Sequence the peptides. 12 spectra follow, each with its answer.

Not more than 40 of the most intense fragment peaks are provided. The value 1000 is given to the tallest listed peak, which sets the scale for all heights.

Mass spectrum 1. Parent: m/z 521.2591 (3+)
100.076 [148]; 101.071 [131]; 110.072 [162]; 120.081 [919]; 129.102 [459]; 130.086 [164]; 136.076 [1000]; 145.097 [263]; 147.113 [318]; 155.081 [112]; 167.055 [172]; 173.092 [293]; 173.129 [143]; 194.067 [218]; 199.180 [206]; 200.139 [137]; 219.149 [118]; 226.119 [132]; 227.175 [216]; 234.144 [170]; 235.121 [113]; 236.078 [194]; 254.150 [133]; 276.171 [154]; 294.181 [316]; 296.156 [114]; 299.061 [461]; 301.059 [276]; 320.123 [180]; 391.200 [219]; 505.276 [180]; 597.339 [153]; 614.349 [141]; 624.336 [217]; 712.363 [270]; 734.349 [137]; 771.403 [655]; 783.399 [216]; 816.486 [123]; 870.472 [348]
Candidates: {"FKDPQYADGFVFK": "almost certain"}
Error: -3.7 ppm | Protein's organism: Danio rerio | Residues whose order the peaks leave open: F1-K2, P4-Y6, G9-V11
Explained peaks:
mz,ion
101.071,immonium Q
120.081,immonium F
129.102,y1-H2O
130.086,y1-NH3
136.076,immonium Y
147.113,y1
276.171,b2
294.181,y2
320.123,internal DGF
391.200,b3
597.339,y5
712.363,y6
783.399,y7

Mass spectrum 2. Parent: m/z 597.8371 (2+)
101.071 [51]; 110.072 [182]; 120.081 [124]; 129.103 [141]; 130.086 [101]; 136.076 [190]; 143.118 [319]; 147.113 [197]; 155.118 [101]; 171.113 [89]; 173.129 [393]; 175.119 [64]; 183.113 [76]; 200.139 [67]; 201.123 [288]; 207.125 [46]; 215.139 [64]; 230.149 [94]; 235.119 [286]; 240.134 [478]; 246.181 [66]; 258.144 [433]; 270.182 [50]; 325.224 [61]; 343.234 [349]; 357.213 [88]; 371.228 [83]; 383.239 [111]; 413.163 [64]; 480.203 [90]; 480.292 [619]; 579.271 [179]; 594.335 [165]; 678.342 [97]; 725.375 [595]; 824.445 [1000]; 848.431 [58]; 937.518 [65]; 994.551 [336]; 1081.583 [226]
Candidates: {"LSGIVMNPHVK": "almost certain"}
Error: +0.5 ppm | Protein's organism: Danio rerio | Residues whose order the peaks leave open: none
Explained peaks:
mz,ion
110.072,immonium H
129.103,y1-H2O
130.086,y1-NH3
143.118,internal GI-CO
147.113,y1
171.113,internal GI
173.129,a2
183.113,b2-H2O
201.123,b2
207.125,internal PH-CO
230.149,a3
235.119,internal PH
240.134,b3-H2O
246.181,y2
258.144,b3
270.182,internal GIV
343.234,a4
357.213,internal SGIV
371.228,b4
383.239,y3
480.203,internal MNPH
480.292,y4
594.335,y5
725.375,y6
824.445,y7
994.551,y9
1081.583,y10

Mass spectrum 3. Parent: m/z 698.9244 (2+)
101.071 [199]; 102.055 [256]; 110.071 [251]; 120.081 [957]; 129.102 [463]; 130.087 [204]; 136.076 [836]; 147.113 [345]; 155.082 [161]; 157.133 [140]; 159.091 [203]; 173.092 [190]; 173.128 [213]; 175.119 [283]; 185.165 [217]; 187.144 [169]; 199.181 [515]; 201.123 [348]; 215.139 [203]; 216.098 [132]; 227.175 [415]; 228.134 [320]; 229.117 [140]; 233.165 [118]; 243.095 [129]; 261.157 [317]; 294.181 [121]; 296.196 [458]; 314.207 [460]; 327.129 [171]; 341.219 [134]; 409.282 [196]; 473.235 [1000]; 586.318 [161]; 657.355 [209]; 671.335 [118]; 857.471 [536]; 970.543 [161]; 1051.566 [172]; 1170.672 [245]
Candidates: {"LLSLISIALPDNK": "almost certain"}
Error: +0.4 ppm | Protein's organism: Danio rerio | Residues whose order the peaks leave open: S6-I7, P10-D11
Explained peaks:
mz,ion
129.102,y1-H2O
130.087,y1-NH3
147.113,y1
173.128,internal LS-CO
199.181,a2
201.123,internal LS
227.175,b2
261.157,y2
296.196,b3-H2O
314.207,b3
327.129,internal PDN
409.282,b4-H2O
473.235,y4
586.318,y5
657.355,y6
857.471,y8
1170.672,y11

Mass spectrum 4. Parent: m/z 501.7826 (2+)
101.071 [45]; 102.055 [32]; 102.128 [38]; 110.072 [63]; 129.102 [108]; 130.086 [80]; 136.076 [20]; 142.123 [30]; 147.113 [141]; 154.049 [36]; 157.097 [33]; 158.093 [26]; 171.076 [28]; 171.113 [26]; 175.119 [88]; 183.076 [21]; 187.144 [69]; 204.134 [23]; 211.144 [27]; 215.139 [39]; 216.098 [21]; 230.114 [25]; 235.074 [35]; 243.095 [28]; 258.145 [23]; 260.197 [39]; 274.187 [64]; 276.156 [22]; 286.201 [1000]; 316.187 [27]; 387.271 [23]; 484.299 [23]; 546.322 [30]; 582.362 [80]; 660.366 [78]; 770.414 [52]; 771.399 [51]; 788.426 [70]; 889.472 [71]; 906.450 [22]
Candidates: {"ITQNTGQIK": "almost certain"}
Error: +0.1 ppm | Protein's organism: Danio rerio | Residues whose order the peaks leave open: T5-Q7
Explained peaks:
mz,ion
101.071,immonium Q
129.102,y1-H2O
130.086,y1-NH3
147.113,y1
187.144,a2
215.139,b2
260.197,y2
546.322,y5
660.366,y6
770.414,y7-H2O
771.399,y7-NH3
788.426,y7
889.472,y8

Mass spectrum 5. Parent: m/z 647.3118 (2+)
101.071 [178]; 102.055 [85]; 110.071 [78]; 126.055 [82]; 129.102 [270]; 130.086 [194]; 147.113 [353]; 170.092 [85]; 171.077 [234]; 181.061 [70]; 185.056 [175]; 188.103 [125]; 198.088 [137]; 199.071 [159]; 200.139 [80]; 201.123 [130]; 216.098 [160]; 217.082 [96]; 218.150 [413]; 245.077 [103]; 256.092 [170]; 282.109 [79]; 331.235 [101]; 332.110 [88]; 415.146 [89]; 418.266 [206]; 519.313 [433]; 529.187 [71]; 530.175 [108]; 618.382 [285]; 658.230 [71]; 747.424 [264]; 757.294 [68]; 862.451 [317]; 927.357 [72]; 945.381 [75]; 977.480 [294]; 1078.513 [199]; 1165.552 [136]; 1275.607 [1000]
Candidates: {"QSTDDEVTSLAK": "almost certain"}
Error: -0.4 ppm | Protein's organism: Danio rerio | Residues whose order the peaks leave open: none
Explained peaks:
mz,ion
101.071,a1
102.055,immonium E
129.102,y1-H2O
130.086,y1-NH3
147.113,y1
188.103,a2
198.088,b2-H2O
199.071,b2-NH3
200.139,y2-H2O
201.123,y2-NH3
216.098,b2
217.082,internal TD
218.150,y2
245.077,internal DE
331.235,y3
332.110,internal TDD
415.146,b4-NH3
418.266,y4
519.313,y5
529.187,b5-H2O
530.175,b5-NH3
618.382,y6
658.230,b6-H2O
747.424,y7
757.294,b7-H2O
862.451,y8
945.381,b9-H2O
977.480,y9
1165.552,y11

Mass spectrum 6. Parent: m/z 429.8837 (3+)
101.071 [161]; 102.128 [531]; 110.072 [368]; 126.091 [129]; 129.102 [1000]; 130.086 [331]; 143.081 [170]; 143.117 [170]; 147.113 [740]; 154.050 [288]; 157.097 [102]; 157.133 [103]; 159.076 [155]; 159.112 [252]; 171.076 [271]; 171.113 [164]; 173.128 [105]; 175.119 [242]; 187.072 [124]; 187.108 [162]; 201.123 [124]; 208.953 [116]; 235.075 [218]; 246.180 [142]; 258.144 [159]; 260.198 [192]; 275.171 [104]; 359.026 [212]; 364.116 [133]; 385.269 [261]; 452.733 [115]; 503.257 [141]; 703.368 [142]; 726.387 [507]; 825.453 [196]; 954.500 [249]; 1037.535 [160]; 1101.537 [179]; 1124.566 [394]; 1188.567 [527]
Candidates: {"VSM(+15.99)EVSHNLQK": "almost certain"}
Error: +0.3 ppm | Protein's organism: Danio rerio | Residues whose order the peaks leave open: S6-L9
Explained peaks:
mz,ion
101.071,immonium Q
110.072,immonium H
129.102,y1-H2O
130.086,y1-NH3
147.113,y1
159.112,a2
187.108,b2
258.144,y2-NH3
275.171,y2
364.116,internal SM(+15.99)E
726.387,y6
825.453,y7
954.500,y8
1037.535,y9-CH4SO
1101.537,y9
1124.566,y10-CH4SO
1188.567,y10

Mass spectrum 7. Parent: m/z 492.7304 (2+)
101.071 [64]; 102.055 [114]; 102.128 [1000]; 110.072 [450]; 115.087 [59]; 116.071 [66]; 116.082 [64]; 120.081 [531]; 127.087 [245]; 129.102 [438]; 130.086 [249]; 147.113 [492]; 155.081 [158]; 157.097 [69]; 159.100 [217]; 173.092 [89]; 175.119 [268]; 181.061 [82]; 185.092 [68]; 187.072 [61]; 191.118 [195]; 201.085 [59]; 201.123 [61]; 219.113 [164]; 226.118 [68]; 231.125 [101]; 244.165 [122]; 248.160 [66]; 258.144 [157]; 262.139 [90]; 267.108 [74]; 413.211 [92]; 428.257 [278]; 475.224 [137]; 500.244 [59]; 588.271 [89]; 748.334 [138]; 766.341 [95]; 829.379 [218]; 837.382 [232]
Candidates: {"FAEHSHEK": "almost certain"}
Error: +0.2 ppm | Protein's organism: Danio rerio | Residues whose order the peaks leave open: E3-H4, H6-E7
Explained peaks:
mz,ion
102.055,immonium E
110.072,immonium H
120.081,immonium F
129.102,y1-H2O
130.086,y1-NH3
147.113,y1
191.118,a2
219.113,b2
258.144,y2-H2O
413.211,y3
500.244,y4
748.334,y6-H2O
766.341,y6
837.382,y7

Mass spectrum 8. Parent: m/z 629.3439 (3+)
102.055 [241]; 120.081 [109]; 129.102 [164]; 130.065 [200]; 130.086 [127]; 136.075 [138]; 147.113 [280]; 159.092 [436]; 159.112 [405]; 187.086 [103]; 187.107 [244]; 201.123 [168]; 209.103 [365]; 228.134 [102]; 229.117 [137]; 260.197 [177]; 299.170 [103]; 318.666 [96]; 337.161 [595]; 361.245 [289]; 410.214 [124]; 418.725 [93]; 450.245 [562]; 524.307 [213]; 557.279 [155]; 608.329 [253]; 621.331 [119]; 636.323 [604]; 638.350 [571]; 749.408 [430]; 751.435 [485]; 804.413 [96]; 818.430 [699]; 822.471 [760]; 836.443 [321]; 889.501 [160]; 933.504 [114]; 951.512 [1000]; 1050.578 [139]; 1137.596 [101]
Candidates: {"AHQLWLSVEALNYTLK": "almost certain"}
Error: +0.0 ppm | Protein's organism: Danio rerio | Residues whose order the peaks leave open: A1-H2
Explained peaks:
mz,ion
102.055,immonium E
129.102,y1-H2O
130.086,y1-NH3
136.075,immonium Y
147.113,y1
159.092,immonium W
159.112,internal SV-CO
187.107,internal SV
201.123,internal LS
209.103,b2
228.134,internal LN
229.117,internal VE
260.197,y2
299.170,internal ALN
318.666,b5²⁺
337.161,b3
361.245,y3
410.214,b7-NH3²⁺
418.725,b7²⁺
450.245,b4
524.307,y4
608.329,a5
636.323,b5
638.350,y5
749.408,b6
751.435,y6
818.430,b7-H2O
822.471,y7
836.443,b7
933.504,y8-H2O
951.512,y8
1050.578,y9

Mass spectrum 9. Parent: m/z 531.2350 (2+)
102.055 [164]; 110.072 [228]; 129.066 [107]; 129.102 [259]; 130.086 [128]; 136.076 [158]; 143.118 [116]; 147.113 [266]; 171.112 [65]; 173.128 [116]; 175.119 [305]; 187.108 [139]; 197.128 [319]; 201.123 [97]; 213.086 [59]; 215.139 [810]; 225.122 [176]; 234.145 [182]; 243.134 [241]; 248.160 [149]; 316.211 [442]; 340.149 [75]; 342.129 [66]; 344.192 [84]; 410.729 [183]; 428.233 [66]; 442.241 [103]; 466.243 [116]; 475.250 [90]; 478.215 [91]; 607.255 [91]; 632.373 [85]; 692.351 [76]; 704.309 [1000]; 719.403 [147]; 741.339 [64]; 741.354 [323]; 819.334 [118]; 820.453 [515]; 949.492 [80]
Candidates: {"EIDPEDESK": "almost certain"}
Error: -0.6 ppm | Protein's organism: Danio rerio | Residues whose order the peaks leave open: E1-I2, D6-E7
Explained peaks:
mz,ion
102.055,a1
129.102,y1-H2O
130.086,y1-NH3
147.113,y1
213.086,internal DP
215.139,a2
225.122,b2-H2O
234.145,y2
243.134,b2
340.149,b3-H2O
342.129,internal DPE
478.215,y4
607.255,y5
704.309,y6
819.334,y7

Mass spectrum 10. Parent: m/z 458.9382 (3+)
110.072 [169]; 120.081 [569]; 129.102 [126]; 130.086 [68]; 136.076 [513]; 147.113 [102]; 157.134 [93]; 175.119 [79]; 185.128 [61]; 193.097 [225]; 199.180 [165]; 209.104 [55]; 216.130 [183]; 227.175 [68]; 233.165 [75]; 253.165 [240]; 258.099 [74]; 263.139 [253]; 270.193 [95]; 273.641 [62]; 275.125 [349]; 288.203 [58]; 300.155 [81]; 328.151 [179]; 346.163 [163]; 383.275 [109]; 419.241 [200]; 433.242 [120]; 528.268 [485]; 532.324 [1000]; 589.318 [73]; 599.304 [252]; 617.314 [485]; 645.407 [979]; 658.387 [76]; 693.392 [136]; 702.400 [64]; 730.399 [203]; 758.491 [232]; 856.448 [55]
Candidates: {"IAVFTLINEINK": "highly likely"}
Error: +0.7 ppm | Protein's organism: Danio rerio | Residues whose order the peaks leave open: I1-A2, V3-L6, N8-N11
Explained peaks:
mz,ion
120.081,immonium F
129.102,y1-H2O
130.086,y1-NH3
147.113,y1
157.134,a2
185.128,b2
300.155,y5-H2O²⁺
599.304,y5-H2O
617.314,y5
645.407,b6
730.399,y6
758.491,b7

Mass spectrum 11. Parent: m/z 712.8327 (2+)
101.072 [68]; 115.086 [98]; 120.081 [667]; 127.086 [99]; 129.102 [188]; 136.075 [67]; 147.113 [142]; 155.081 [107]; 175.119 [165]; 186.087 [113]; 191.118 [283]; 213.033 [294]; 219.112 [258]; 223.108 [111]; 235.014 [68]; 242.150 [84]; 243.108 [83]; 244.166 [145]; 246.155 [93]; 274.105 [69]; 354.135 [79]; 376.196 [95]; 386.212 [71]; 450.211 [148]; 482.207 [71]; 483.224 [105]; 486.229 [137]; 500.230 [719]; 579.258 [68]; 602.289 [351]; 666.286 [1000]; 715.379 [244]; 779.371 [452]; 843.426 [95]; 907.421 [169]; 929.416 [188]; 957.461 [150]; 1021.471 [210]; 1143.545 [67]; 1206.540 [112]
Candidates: {"FAGGANQISEGM(+15.99)AR": "almost certain"}
Error: -0.4 ppm | Protein's organism: Danio rerio | Residues whose order the peaks leave open: F1-A2, G3-A5, G11-M12
Explained peaks:
mz,ion
101.072,immonium Q
120.081,immonium F
175.119,y1
186.087,internal AN
191.118,a2
219.112,b2
242.150,internal QI
243.108,internal NQ
246.155,y2
274.105,internal SEG
386.212,y4-CH4SO
450.211,y4
500.230,b6-H2O
579.258,y5
602.289,y6-CH4SO
666.286,y6
779.371,y7
843.426,y8-CH4SO
907.421,y8
1021.471,y9
1206.540,y12

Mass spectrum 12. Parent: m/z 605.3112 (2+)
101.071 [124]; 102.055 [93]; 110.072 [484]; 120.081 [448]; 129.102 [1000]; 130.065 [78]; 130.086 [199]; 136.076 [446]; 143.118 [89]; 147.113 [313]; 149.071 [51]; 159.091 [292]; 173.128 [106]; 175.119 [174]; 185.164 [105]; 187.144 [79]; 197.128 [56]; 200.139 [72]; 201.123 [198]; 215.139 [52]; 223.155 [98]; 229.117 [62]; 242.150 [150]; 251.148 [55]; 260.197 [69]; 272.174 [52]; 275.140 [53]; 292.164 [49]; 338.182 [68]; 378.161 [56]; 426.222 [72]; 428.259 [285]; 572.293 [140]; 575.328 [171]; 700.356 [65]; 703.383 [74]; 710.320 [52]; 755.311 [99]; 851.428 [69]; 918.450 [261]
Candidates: {"YKEDLDWIK": "highly likely"}
Error: +0.1 ppm | Protein's organism: Danio rerio | Residues whose order the peaks leave open: Y1-K2, E3-W7
Explained peaks:
mz,ion
102.055,immonium E
129.102,y1-H2O
130.086,y1-NH3
136.076,immonium Y
147.113,y1
159.091,immonium W
260.197,y2
275.140,b2-NH3
292.164,b2
918.450,y7

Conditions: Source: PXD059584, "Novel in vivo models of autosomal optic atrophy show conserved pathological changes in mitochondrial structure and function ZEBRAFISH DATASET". The sample comes from Danio rerio. The protease used was trypsin. Acquisition instrument: Q Exactive. The peak lists were processed by MaxQuant, which moves fragments of known charge to their 1+ m/z.